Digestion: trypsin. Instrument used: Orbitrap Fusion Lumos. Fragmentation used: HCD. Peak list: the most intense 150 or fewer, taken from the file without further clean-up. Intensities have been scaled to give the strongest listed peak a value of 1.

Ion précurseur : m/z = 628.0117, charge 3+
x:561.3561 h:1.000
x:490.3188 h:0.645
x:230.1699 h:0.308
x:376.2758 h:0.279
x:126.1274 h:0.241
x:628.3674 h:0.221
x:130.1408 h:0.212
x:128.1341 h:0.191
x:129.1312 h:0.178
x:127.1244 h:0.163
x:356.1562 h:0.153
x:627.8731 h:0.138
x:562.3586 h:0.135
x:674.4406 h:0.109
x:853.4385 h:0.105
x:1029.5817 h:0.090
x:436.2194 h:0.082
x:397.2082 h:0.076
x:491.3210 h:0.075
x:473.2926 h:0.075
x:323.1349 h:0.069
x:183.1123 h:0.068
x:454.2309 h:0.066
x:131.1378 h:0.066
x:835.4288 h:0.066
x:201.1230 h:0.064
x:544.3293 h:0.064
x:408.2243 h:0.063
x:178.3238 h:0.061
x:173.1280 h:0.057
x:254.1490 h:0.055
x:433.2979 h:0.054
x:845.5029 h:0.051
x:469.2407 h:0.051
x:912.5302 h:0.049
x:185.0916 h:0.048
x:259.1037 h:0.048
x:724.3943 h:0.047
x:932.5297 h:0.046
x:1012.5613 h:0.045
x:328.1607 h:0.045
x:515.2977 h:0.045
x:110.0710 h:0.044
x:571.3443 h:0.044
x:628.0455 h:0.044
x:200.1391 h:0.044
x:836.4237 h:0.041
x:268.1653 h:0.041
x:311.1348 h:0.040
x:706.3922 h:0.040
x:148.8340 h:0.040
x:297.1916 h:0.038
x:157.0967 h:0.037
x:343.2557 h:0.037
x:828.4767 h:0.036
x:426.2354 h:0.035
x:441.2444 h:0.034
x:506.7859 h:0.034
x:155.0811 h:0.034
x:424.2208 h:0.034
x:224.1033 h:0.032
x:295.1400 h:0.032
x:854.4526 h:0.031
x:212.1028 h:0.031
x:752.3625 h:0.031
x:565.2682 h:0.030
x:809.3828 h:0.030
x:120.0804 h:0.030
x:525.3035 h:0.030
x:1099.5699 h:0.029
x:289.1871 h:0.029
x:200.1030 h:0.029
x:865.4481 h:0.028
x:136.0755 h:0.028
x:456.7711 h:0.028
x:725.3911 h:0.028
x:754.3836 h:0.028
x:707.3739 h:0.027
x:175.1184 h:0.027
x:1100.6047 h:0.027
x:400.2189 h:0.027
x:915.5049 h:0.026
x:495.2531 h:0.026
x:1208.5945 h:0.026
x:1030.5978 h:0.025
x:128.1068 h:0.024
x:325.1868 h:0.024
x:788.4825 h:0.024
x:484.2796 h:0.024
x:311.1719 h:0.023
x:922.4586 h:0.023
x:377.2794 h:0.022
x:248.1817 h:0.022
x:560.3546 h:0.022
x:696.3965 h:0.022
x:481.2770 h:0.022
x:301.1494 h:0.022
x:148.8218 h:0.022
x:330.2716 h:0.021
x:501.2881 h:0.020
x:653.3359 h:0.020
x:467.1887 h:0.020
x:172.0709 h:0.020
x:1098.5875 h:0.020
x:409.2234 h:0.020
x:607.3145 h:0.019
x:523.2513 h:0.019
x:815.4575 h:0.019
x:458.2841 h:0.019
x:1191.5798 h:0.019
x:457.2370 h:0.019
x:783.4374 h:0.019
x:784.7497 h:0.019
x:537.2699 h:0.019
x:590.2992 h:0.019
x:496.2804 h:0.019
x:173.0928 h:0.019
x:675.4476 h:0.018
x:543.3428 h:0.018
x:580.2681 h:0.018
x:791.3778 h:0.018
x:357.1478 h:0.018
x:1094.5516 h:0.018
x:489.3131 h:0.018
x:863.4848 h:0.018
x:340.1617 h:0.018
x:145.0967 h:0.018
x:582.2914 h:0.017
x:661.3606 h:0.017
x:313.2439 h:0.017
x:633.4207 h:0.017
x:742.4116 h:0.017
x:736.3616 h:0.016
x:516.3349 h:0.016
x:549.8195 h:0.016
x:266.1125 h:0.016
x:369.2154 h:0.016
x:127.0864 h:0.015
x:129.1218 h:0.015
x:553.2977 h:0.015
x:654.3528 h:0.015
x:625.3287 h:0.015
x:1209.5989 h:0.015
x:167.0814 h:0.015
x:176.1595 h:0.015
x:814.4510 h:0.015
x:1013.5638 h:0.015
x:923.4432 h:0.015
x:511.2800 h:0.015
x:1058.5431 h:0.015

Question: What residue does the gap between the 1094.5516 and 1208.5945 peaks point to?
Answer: The match is asparagine (N): gap 114.0429, residue mass 114.0429.

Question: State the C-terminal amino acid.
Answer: That is lysine (K).

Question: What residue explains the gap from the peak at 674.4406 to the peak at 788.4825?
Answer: The gap comes to 114.0419. The residue that fits is asparagine (N), residue mass 114.0429.

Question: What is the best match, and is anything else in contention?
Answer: VTAQGPGLEPSGNIANK[TMT6plex], probability 0.99

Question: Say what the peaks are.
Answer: reporter at 126.13; int(GP-CO) at 127.09; reporter at 127.12; reporter at 128.13; reporter at 129.13; reporter at 130.14; reporter at 131.14; int(TA-CO) at 145.10; int(GP) at 155.08; int(PS-CO) at 157.10; int(PS-H2O) at 167.08; int(GN) at 172.07; int(TA) at 173.09; a(2) at 173.13; b(2)-H2O at 183.11; int(PS) at 185.09; int(AQ) at 200.10; b(2) at 201.12; int(GPG) at 212.10; intact tag at 230.17; b(3)-H2O at 254.15; int(SGN) at 259.10; int(PGL) at 268.17; int(TAQ) at 301.15; int(GPGL) at 325.19; int(QGPG) at 340.16; int(PSGN) at 356.16; y(1) at 376.28; y(1) 13C at 377.28; int(PGLE) at 397.21; b(4) at 400.22; b(5) at 457.24; int(PSGNI) at 469.24; y(2)-NH3 at 473.29; y(2) at 490.32; y(2) 13C at 491.32; y(8)-NH3++ at 506.79; y(8)++ at 515.30; b(6)-NH3 at 537.27; y(3)-H2O at 543.34; y(3)-NH3 at 544.33; y(3) at 561.36; y(3) 13C at 562.36; y(4) at 674.44; y(4) 13C at 675.45; b(8)-H2O at 706.39; b(8)-NH3 at 707.37; b(8) at 724.39; b(8) 13C at 725.39; y(5) at 788.48; y(6)-NH3 at 828.48; b(9)-H2O at 835.43; y(6) at 845.50; b(9) at 853.44; y(7)-NH3 at 915.50; y(7) at 932.53; y(8)-NH3 at 1012.56; y(8)-NH3 13C at 1013.56; y(8) at 1029.58; b(12) at 1094.55; b(13) at 1208.59; b(13) 13C at 1209.60

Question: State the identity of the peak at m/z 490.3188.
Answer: The identity of the m/z 490.3188 peak is y(2): the last 2 residues (NK), charge 1+.

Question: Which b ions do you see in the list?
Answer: b2, b4, b5, b8, b9, b12 and b13.

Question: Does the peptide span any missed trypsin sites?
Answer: None present.